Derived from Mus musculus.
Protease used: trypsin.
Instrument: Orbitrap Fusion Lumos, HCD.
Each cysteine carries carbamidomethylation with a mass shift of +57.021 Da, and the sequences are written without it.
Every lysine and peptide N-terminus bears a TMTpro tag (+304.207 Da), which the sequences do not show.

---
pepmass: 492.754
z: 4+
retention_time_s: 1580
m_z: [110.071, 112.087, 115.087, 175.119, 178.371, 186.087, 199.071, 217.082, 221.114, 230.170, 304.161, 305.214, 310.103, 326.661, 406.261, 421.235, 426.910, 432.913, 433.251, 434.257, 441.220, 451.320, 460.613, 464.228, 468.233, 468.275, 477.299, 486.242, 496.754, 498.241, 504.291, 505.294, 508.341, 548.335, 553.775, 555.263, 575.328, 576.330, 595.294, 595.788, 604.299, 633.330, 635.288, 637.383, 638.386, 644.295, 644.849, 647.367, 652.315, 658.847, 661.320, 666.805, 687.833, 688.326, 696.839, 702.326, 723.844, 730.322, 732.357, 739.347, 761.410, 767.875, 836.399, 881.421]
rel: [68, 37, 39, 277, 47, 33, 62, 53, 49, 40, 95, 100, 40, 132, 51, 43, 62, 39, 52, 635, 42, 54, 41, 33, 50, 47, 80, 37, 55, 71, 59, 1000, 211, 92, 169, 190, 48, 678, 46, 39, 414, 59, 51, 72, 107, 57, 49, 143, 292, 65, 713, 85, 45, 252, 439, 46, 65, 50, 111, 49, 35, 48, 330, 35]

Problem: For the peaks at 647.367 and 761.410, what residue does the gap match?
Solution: For a gap of 114.043, the match is asparagine (N), with residue mass 114.043.

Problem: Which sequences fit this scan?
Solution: EAAANTNRPSPGGHER, 0.99

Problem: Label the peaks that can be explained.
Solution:
mz,ion
505.294,b2
661.320,y12(2+)
576.330,b3
434.257,b1
696.839,y13(2+)
604.299,y11(2+)
836.399,y8
652.315,y6
175.119,y1
688.326,y13-NH3(2+)
555.263,y5
553.775,y10(2+)
647.367,b4
326.661,y6(2+)
732.357,y14(2+)
305.214,whole tag
304.161,y2
548.335,a3
477.299,a2
498.241,y4
110.071,immonium H
723.844,y14-NH3(2+)
658.847,b10(2+)
496.754,y9(2+)
635.288,y6-NH3
406.261,a1
221.114,y3(2+)
739.347,y7
767.875,y15(2+)
595.294,y11-H2O(2+)
687.833,y13-H2O(2+)
441.220,y3
595.788,y11-NH3(2+)
486.242,internal-NTNR
112.087,immonium R-NH3
761.410,b5
186.087,internal-AN